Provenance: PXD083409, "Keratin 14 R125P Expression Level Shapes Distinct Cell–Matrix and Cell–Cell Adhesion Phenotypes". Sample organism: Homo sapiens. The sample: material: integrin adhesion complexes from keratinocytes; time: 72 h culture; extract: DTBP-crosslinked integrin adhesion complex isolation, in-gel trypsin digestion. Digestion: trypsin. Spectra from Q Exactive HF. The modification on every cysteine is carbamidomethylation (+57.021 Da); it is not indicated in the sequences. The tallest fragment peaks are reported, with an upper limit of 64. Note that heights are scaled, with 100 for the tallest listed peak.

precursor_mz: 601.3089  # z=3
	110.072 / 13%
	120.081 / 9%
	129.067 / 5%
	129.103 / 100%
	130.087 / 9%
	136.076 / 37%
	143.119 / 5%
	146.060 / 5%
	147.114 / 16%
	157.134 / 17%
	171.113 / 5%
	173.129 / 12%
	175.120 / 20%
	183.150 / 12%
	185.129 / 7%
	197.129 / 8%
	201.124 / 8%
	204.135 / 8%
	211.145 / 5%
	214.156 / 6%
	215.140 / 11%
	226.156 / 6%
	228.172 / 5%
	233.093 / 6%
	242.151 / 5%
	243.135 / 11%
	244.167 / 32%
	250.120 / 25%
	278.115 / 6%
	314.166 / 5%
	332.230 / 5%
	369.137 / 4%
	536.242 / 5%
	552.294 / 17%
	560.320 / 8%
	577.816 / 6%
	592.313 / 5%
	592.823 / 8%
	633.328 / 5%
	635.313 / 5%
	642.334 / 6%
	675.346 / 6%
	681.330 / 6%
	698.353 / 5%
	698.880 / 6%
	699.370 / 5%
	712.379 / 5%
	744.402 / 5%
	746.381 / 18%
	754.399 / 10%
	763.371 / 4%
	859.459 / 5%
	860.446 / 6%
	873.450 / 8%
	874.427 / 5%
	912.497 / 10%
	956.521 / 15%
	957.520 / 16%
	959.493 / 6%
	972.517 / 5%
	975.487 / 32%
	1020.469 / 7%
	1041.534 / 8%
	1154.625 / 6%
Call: NYQLELESLNHEKGK
Estimated probability: 99%
Not ruled out: n/a
PTMs: none; Formula: C78H124N22O27; Calculated monoisotopic mass: 1800.9006 Da; Protein: Isoform 3 of Dystonin (DST, Q03001-3); Position in protein: 1468-1482; Precursor neutral mass: 1800.905 Da
Annotation: {"y1-H2O": 129.10, "immonium Y": 136.08, "a2": 250.12, "y1": 147.11, "immonium H": 110.07, "y13-NH3(2+)": 754.40, "y8": 912.50, "y1-NH3": 130.09, "y9": 1041.53, "y2": 204.14, "y10(2+)": 577.82, "y12(2+)": 698.88, "b2": 278.12, "y11(2+)": 642.33, "y10": 1154.63, "y6": 712.38, "y3": 332.23, "y11-H2O(2+)": 633.33}